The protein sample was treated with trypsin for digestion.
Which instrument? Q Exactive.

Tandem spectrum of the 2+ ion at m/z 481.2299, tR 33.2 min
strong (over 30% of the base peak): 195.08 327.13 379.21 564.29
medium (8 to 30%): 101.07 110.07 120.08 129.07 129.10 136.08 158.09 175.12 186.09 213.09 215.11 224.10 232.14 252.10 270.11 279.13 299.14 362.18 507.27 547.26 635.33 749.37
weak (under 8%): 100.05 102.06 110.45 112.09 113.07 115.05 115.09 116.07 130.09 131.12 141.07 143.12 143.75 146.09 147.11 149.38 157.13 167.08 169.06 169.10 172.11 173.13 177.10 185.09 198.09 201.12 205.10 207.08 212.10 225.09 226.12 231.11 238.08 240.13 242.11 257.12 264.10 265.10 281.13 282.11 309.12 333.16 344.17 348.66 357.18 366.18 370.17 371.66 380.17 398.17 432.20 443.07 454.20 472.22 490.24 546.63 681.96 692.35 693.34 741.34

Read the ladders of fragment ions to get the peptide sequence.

The precursor's neutral mass is 960.445 Da, given m/z 481.2299 and charge 2+.

The y series goes from the C-terminus, and its starting value is water plus a proton (19.018):
y1 175.12: +156.10 = R
y2 232.14: +57.02 = G
y3 379.21: +147.07 = F
y4 507.27: +128.06 = Q
y5 564.29: +57.02 = G
y6 635.33: +71.04 = A
y7 692.35: +57.02 = G
y8 749.37: +57.02 = G
Spacing between the final y ion and MH+: 212.08 = tentatively D + P, order unknown

Starting from a proton (1.007), the b series reads from the N-terminus:
b2 213.09: +212.08 = tentatively D + P, order unknown
b3 270.11: +57.02 = G
b4 327.13: +57.02 = G
b5 398.17: +71.04 = A

Reading, N- to C-terminus: [212.08]GGAGQFGR (unresolved stretches are given as masses).

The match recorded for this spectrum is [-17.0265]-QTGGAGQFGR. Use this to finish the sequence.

[-17.0265]-QT accounts for the 212.08 gap (calc. 212.080).
Total: 960.441 Da calculated, 960.445 Da from the precursor.

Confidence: 99%
Peak annotations:
101.07 immonium Q
112.09 immonium R-NH3
115.05 GG internal
120.08 immonium F
129.07 GA internal
158.09 y1-NH3
175.12 y1
177.10 FG-CO internal
185.09 a2
186.09 GQ internal
195.08 b2-H2O
205.10 FG internal
213.09 b2
215.11 y2-NH3
232.14 y2
242.11 a3
252.10 b3-H2O
257.12 AGQ internal
270.11 b3
299.14 a4
309.12 b4-H2O
327.13 b4
333.16 GQF internal
362.18 y3-NH3
370.17 a5
379.21 y3
398.17 b5
472.22 parent-H2O++
490.24 y4-NH3
507.27 y4
547.26 y5-NH3
564.29 y5
635.33 y6
692.35 y7
749.37 y8